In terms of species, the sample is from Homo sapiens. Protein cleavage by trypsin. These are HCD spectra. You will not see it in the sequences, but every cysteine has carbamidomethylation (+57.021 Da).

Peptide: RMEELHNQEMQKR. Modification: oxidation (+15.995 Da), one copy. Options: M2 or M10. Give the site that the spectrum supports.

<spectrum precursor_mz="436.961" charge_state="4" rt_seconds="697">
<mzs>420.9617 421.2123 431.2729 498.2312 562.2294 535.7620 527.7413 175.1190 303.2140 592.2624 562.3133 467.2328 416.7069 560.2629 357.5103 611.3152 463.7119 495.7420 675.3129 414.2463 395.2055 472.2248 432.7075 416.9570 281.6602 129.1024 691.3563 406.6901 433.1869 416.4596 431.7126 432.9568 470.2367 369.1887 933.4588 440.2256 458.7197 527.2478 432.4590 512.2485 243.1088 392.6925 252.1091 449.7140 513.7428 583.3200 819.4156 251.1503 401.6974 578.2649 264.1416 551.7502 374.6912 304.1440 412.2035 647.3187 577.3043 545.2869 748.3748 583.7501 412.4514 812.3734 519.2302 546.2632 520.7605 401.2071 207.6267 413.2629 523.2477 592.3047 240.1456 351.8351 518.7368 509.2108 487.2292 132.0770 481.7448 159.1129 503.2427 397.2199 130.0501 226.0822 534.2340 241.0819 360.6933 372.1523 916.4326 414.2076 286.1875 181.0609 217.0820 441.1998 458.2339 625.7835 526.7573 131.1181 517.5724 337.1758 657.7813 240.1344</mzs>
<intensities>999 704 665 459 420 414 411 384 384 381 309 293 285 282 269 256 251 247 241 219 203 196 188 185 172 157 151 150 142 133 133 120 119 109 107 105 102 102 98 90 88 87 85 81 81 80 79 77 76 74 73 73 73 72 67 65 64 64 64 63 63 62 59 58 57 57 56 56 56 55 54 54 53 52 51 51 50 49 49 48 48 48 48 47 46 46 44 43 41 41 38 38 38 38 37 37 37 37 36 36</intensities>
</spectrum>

The modification is on M2: RM(ox)EELHNQEMQKR. Evidence: b8++ at 527.7413, y8++ at 535.7620 and b4 at 562.2294. Fits M2. Does not fit M10.

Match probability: 99%
Assignments: 175.1190 -> y1, 207.6267 -> y3-NH3++, 240.1456 -> b2-CH4SO, 243.1088 -> int NQ, 251.1503 -> int LH, 252.1091 -> int HN, 281.6602 -> y4++, 286.1875 -> y2-NH3, 303.2140 -> y2, 304.1440 -> b2, 337.1758 -> y5-H2O++, 357.5103 -> y8+++, 369.1887 -> b3-CH4SO, 372.1523 -> int NQE, 395.2055 -> y9+++, 401.2071 -> y6-H2O++, 401.6974 -> y6-NH3++, 406.6901 -> b6++, 413.2629 -> y3-H2O, 414.2463 -> y3-NH3, 420.9617 -> p-CH4SO++++, 421.2123 -> p-CH4SO++++ isotope, 431.2729 -> y3, 432.4590 -> p-H2O++++, 432.7075 -> p-NH3++++, 432.9568 -> p-NH3++++ isotope, 433.1869 -> b3, 458.7197 -> y7-NH3++, 463.7119 -> b7++, 467.2328 -> y7++, 498.2312 -> b4-CH4SO, 509.2108 -> int HNQE, 518.7368 -> b8-H2O++, 519.2302 -> b8-NH3++, 526.7573 -> y8-H2O++, 527.2478 -> y8-NH3++, 527.7413 -> b8++, 534.2340 -> a4, 535.7620 -> y8++, 545.2869 -> y4-NH3, 562.2294 -> b4, 562.3133 -> y4, 583.7501 -> b9-NH3++, 592.2624 -> b9++, 592.3047 -> y9++, 611.3152 -> b5-CH4SO, 647.3187 -> a5, 657.7813 -> b10++, 675.3129 -> b5, 691.3563 -> y5, 748.3748 -> b6-CH4SO, 812.3734 -> b6, 819.4156 -> y6, 916.4326 -> y7-NH3, 933.4588 -> y7